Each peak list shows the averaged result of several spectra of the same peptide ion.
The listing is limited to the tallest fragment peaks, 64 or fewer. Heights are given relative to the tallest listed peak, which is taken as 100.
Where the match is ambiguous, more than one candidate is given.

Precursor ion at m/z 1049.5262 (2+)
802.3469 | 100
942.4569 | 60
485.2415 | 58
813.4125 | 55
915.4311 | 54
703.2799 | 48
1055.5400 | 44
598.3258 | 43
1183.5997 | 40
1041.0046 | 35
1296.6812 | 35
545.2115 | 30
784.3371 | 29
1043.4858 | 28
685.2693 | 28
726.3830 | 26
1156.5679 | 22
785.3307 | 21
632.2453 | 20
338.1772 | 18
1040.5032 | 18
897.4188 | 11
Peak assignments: 338.1772 y2; 485.2415 y3; 545.2115 b5; 598.3258 y4; 632.2453 b6; 685.2693 b7-H2O; 703.2799 b7; 726.3830 y5; 784.3371 b8-H2O; 785.3307 b8-NH3; 802.3469 b8; 813.4125 y6; 897.4188 b9-H2O; 915.4311 b9; 942.4569 y7; 1040.5032 precursor-H2O(2+); 1041.0046 precursor-NH3(2+); 1043.4858 b10; 1055.5400 y8; 1156.5679 b11; 1183.5997 y9; 1296.6812 y10
Call: GQEETSAVLQLESQIFYR, 99%
Formula: C92H144N24O32 | Bond coverage: 12 of 17

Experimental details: Source organism: Zea mays. Fragmentation by CID.